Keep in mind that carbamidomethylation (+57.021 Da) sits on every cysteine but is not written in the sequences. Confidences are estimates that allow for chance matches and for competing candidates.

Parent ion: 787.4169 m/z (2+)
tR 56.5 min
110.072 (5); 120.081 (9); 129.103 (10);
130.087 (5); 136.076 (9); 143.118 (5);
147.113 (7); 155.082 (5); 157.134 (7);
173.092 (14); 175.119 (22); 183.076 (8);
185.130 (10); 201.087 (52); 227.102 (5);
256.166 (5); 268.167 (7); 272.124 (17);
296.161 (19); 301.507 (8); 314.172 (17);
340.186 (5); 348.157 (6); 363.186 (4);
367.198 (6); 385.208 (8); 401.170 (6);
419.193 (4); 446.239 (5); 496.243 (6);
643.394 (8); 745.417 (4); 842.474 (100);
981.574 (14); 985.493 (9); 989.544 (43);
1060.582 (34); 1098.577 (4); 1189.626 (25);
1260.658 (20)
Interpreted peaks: y1 +R = 175.119; y4 +AAE = 446.239; y7 +SLV = 745.417; y8 +P = 842.474; y9 +F = 989.544; y10 +A = 1060.582; y11 +E = 1189.626; y12 +A = 1260.658; b2 +EA = 201.087; b3 +L = 314.172; b4 +A = 385.208; b2-H2O = 183.076; b3-H2O = 296.161; b4-H2O = 367.198; b5-H2O = 496.243; a2 = 173.092; int. AL-CO = 157.134; int. AL = 185.130; int. ALA = 256.166; int. AEA = 272.124; int. EAF = 348.157; int. AEAF = 419.193; Imm-F = 120.081
Peptide: EALAEAFPSLVAAER 99%
Mods: none | Formula: C70H112N18O23 | Monoisotopic mass: 1572.8148 Da | Precursor mass error: +2.8 ppm | Explained intensity: 79% | From protein: dTDP-4-dehydrorhamnose reductase (rfbD, A0ABY6I531) | Position in protein: 278-292 | Precursor neutral mass: 1572.819 Da

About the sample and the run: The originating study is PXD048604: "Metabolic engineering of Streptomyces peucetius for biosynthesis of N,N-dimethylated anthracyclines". The sample originates from Streptomyces peucetius subsp. caesius. Proteins were cut into peptides with trypsin. The peptide ions were fragmented by HCD; the mass spectrometer was Q Exactive HF.